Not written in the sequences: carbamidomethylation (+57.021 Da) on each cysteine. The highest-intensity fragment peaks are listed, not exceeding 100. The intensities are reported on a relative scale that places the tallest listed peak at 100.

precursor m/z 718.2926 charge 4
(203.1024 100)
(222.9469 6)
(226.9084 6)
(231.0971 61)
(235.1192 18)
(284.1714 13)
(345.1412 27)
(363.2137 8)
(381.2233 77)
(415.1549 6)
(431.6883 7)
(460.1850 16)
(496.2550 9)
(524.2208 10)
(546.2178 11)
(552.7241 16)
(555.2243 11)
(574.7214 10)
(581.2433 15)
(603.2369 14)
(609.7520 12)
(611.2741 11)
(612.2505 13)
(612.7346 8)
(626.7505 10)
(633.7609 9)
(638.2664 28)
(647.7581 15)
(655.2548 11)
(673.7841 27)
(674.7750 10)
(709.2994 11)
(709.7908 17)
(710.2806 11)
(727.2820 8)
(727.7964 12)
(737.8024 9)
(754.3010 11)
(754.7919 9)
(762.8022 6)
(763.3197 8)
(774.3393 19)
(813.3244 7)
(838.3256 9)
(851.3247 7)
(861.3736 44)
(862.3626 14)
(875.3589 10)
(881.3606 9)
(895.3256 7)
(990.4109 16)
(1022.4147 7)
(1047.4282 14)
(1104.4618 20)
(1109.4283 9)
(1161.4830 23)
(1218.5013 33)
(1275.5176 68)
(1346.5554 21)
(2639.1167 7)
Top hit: TENAGDQHGGGGGGGGSGAAGGGGGESYDDPHK
Probability: 99%
Molecular formula: C112H164N40O50 | Calculated monoisotopic mass: 2869.1520 Da | Matched intensity: 73% | From protein: Heterogeneous nuclear ribonucleoprotein L (Hnrnpl, A0A8C2L885) | Organism: Cricetulus griseus | Measured neutral mass: 2869.141 Da
Marked peaks: 203.1024 is a2, 381.2233 is y3, 1275.5176 is y13, 231.0971 is b2, 861.3736 is y7, 1218.5013 is y12, 638.2664 is y13 2+, 673.7841 is y14 2+, 345.1412 is b3, 1161.4830 is y11, 1346.5554 is y14, 1104.4618 is y10, 774.3393 is y6, 235.1192 is int. PH, 990.4109 is y8, 552.7241 is y10 2+, 581.2433 is y11 2+, 1047.4282 is y9, 284.1714 is y2, 609.7520 is y12 2+, 709.2994 is y15 2+, 754.3010 is b19-NH3 2+, 655.2548 is b16 2+, 611.2741 is y5, 524.2208 is y9 2+, 626.7505 is b15 2+, 496.2550 is y4, 737.8024 is y16 2+, 363.2137 is y3-H2O, 727.2820 is b18 2+, 762.8022 is b19 2+

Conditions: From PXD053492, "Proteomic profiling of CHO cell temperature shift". The sample was sourced from Cricetulus griseus. Conditions of this sample: strain: CHO-K1 (monoclonal antibody producing); material: cells; medium: SFM-II; treatment: temperature shift to 31 °C. Cleavage enzyme: trypsin. Data were collected with HCD fragmentation on Orbitrap Eclipse.